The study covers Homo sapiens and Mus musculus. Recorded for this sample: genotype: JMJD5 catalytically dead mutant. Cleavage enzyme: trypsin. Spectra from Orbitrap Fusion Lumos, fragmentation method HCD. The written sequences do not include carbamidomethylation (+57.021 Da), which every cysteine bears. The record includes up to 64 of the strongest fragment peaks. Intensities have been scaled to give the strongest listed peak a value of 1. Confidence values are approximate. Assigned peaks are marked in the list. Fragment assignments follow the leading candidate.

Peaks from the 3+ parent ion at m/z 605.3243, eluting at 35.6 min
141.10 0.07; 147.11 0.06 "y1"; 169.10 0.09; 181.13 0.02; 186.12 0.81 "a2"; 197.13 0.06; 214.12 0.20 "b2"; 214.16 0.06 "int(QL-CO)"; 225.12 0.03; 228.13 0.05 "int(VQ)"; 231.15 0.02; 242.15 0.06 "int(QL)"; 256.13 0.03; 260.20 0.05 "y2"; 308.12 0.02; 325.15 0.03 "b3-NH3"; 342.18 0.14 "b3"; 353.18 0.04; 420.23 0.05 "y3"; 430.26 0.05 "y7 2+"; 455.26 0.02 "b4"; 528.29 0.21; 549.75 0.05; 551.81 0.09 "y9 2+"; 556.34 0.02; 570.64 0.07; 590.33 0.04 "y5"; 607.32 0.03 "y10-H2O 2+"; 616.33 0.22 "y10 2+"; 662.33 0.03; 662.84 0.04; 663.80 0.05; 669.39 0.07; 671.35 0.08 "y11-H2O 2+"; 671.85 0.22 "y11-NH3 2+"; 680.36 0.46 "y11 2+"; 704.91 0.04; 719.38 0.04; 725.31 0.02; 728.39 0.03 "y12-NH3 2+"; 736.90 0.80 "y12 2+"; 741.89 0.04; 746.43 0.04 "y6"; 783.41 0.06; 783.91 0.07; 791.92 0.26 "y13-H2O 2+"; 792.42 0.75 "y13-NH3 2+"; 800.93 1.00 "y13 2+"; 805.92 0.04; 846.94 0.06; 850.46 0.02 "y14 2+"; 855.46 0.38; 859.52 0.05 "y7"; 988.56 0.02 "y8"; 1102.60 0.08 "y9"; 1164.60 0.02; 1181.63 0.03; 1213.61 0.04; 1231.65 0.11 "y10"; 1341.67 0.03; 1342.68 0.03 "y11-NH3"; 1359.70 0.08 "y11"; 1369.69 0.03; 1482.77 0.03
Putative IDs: {"NVQLQENEIRGLCLK": 0.99}
Modified residues: only the fixed ones
Calculated mass: 1812.9516 Da
Matched intensity: 77%
Backbone bonds with an ion: 13 of 14
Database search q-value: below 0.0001
Residues whose order the peaks leave open: G11-L12